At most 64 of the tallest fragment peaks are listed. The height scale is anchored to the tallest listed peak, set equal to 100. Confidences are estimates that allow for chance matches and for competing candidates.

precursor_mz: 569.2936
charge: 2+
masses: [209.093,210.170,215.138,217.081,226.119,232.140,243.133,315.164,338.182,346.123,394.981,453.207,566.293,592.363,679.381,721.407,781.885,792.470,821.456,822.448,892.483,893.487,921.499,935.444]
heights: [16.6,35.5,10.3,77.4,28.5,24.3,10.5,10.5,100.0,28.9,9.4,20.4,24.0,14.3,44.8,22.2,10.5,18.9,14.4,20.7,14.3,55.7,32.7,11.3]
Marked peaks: 338.182 y2; 453.207 y3; 566.293 y4; 679.381 y5; 792.470 y6; 921.499 y7; 217.081 b2; 346.123 b3; 215.138 internal EI-CO; 243.133 internal EI
Peptide: SEEILLDYR
Match confidence: 0.99
Elemental formula: C50H80N12O18
Theoretical neutral mass: 1136.5714 Da
Error: +1.1 ppm
Share of listed intensity explained: 56%

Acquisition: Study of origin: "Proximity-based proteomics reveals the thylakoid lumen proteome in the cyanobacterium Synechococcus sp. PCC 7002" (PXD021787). Organisms in this study: Synechococcus sp. and Picosynechococcus sp. PCC 7002. Conditions of this sample: strain: PCC 7002; material: cells; medium: A+ medium, 37 °C, continuous light; treatment: biotin-phenol 2.5 mM 30 min then H2O2 10 mM 1 min (APEX2 labelling); extract: streptavidin enrichment of biotinylated proteins, on-bead trypsin digest. Digest: trypsin. Mass spectrometer used: Q Exactive HF-X. Processing: isotope clusters collapsed and converted to charge 1; other peaks left as measured.